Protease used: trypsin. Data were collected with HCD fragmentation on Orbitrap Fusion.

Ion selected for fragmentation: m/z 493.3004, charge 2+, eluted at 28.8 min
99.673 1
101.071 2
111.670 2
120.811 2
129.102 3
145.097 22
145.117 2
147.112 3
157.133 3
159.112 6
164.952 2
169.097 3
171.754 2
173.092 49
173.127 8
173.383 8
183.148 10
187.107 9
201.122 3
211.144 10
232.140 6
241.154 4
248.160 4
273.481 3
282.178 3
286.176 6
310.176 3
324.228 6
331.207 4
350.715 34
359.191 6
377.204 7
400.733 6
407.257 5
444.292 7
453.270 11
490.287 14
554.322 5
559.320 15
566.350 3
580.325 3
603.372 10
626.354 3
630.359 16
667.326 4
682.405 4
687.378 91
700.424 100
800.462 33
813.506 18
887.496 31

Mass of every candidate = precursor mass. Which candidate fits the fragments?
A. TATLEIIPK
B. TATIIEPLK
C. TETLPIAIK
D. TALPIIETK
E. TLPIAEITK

The answer is TALPIIETK, option D. For the b and y ions, the match counts are 4 for A, 4 for B, 1 for C, 11 for D and 3 for E.

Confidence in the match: high, 99%
Assigned peaks:
  129.102 y1-H2O+
  145.097 a2+
  147.112 y1+
  173.092 b2+
  183.148 internal LP-CO
  211.144 internal LP
  248.160 y2+
  286.176 b3+
  324.228 internal LPI
  350.715 y6++
  359.191 y3-H2O+
  377.204 y3+
  407.257 y7++
  453.270 internal PIIE
  490.287 y4+
  554.322 internal PIIET
  603.372 y5+
  700.424 y6+
  813.506 y7+